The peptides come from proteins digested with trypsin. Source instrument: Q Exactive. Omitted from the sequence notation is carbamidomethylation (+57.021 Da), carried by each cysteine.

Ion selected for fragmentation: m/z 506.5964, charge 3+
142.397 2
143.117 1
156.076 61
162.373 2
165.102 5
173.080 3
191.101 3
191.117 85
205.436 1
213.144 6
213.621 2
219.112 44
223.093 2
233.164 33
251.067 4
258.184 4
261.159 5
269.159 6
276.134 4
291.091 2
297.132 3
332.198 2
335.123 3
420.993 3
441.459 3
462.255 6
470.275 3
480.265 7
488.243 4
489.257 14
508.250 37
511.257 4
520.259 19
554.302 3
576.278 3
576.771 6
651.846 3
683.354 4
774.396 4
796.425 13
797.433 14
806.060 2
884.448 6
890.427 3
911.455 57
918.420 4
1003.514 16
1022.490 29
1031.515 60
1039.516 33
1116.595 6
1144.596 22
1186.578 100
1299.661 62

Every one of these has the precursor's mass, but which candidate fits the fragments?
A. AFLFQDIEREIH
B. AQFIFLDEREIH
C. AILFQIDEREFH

Answer: A
Matching the b and y ions to the spectrum gives 11 for A, 5 for B and 1 for C.

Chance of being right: 0.99
Assigned peaks: y1 = 156.076; y2 = 269.159; y4 = 554.302; y6 = 796.425; y7 = 911.455; y8 = 1039.516; y8 2+ = 520.259; y9 = 1186.578; y10 = 1299.661; b2 = 219.112; b3 = 332.198; y8-NH3 = 1022.490; y8-H2O 2+ = 511.257; a2 = 191.117; internal FL-CO = 233.164; internal FL = 261.159; internal FQ = 276.134; y6 isotope = 797.433